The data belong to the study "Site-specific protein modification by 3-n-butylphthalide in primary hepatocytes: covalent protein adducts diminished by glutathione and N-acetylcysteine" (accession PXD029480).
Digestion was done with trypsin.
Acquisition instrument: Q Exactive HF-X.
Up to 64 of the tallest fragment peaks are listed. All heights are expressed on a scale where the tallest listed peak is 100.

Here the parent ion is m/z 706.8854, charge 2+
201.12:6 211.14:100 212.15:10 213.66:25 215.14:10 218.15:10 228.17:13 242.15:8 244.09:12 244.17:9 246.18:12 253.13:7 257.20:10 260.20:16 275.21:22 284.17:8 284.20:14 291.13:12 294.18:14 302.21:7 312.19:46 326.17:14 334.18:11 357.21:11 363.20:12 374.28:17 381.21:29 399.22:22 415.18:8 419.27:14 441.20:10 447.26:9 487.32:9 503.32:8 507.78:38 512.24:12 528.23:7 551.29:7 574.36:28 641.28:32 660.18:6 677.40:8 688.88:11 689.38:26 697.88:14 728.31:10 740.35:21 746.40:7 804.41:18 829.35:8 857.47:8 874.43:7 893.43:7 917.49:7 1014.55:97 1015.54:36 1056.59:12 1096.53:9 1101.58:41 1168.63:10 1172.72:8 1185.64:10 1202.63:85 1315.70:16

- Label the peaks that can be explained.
  211.14 b2
215.14 internal-LT
228.17 internal-VK
275.21 y2
284.20 a3
294.18 b3-H2O
312.19 b3
326.17 internal-PLD
374.28 y3
381.21 b4-H2O
399.22 b4
415.18 internal-LDDA
441.20 internal-PLDD
503.32 y4
507.78 y9++
551.29 y10++
574.36 y5
641.28 internal-PLDDAE
689.38 y6
697.88 prec-H2O++
804.41 y7
917.49 y8
1014.55 y9
1101.58 y10
1202.63 y11
1315.70 y12

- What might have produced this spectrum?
  #1 PLTSPLDDAEVKK	99%

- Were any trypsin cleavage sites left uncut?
  Uncut after K12; total 1.

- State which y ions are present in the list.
  y2, y3, y4, y5, y6, y7, y8, y9, y10, y11 and y12.

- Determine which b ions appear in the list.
  b2, b3 and b4.